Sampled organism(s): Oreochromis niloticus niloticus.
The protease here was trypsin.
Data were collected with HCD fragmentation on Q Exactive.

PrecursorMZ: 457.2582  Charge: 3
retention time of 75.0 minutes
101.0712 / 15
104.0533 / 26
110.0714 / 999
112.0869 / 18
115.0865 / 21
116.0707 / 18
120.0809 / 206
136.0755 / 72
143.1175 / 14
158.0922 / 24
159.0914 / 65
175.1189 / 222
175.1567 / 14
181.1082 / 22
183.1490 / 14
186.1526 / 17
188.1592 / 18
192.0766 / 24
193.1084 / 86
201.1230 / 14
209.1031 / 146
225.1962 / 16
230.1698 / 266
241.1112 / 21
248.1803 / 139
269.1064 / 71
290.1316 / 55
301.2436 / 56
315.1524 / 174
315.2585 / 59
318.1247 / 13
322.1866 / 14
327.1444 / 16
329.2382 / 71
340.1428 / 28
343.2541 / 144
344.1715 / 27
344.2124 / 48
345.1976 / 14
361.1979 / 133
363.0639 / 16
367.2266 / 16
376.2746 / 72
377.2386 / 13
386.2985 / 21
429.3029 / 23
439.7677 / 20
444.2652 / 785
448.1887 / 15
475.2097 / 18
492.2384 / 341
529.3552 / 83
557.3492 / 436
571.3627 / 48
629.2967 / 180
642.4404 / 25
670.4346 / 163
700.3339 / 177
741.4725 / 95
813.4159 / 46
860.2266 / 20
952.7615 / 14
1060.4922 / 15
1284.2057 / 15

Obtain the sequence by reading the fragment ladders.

Since the precursor at m/z 457.2582 has charge 3+, its neutral mass is 1368.753 Da.

In the y series, reading runs from the C-terminus and begins at water plus a proton (19.018):
y1 175.1189: +156.1011 = R
y2 361.1979: +186.0790 = W
y3 492.2384: +131.0405 = M
y4 629.2967: +137.0583 = H
y5 700.3339: +71.0372 = A
y6 813.4159: +113.0820 = L/I
Going from the last y ion to the whole peptide (MH+): 556.34 = a stretch of undetermined residues

Reading from the N-terminal end, the b series starts at a proton (1.007):
b1 329.2382: +328.2309 = V with the terminal +229.16
b2 444.2652: +115.0270 = D
b3 557.3492: +113.0840 = L/I
b4 670.4346: +113.0854 = L/I
b5 741.4725: +71.0379 = A

Matched to (tmt)-VDLLAHMWR, 1368.754 Da calc. These steps cannot tell L from I.

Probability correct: 0.99
Fragment ions:
  104.05 Imm-M
  110.07 Imm-H
  112.09 Imm-R-NH3
  158.09 y1-NH3+
  159.09 Imm-W
  175.12 y1+
  181.11 internal-AH-CO
  209.10 internal-AH
  230.17 intact tag
  241.11 internal-HM-CO
  269.11 internal-HM
  290.13 internal-MW-CO
  301.24 a1+
  315.15 y4++
  318.12 internal-MW
  322.19 internal-LAH
  329.24 b1+
  340.14 internal-AHM
  344.17 y2-NH3+
  361.20 y2+
  439.77 b6++
  444.27 b2+
  475.21 y3-NH3+
  492.24 y3+
  529.36 a3+
  557.35 b3+
  629.30 y4+
  642.44 a4+
  670.43 b4+
  700.33 y5+
  741.47 b5+
  813.42 y6+